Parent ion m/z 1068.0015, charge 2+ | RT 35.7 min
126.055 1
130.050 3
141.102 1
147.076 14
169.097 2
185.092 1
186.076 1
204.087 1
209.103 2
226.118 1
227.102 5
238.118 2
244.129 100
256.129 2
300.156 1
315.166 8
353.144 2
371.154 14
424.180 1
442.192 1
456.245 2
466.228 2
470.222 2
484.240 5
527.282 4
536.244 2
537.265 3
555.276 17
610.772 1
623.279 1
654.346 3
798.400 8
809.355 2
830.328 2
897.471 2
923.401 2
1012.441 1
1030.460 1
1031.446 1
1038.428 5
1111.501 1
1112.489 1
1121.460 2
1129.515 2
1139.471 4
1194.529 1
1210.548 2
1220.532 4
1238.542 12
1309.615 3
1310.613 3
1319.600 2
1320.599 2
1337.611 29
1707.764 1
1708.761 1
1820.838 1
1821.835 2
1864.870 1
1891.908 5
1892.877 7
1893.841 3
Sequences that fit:
* HAPTESWNDTVVPSADLAPQ (0.99)
PTMs: none | Error: -3.9 ppm | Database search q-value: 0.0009 | From protein: Small ribosomal subunit protein uS2 (Q0PXX8) | Residues: 235-254
Fragment annotation: 244.13 = y2; 1337.61 = b12; 555.28 = int(PSADLA); 147.08 = y1; 371.15 = int(PSAD); 1238.54 = b11; 798.40 = y8; 315.17 = y3; 227.10 = y2-NH3; 484.24 = int(PSADL); 1038.43 = b9; 1220.53 = b11-H2O; 1139.47 = b10; 1310.61 = y13-NH3 iso1; 1309.62 = y13-NH3; 130.05 = y1-NH3; 1320.60 = b12-H2O iso1; 1210.55 = a11; 1319.60 = b12-H2O; 238.12 = int(PSA-H2O); 897.47 = y9; 169.10 = int(AP); 1121.46 = b10-H2O; 809.36 = b7; 536.24 = b5; 923.40 = b8; 209.10 = b2; 256.13 = int(PSA); 1821.84 = b17 iso1; 1708.76 = b16 iso1; 610.77 = b11-H2O^2+; 300.16 = int(ADL); 185.09 = int(PS); 1707.76 = b16; 226.12 = y2-H2O; 141.10 = int(AP-CO); 1820.84 = b17; 623.28 = b6

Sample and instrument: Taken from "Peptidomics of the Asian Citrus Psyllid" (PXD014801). Taxonomy: Diaphorina citri. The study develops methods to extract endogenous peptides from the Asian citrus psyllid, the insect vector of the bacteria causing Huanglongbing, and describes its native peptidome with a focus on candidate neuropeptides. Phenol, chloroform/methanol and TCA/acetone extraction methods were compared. Prep note: protease digestion skipped. The measurements were made on Orbitrap Fusion Lumos.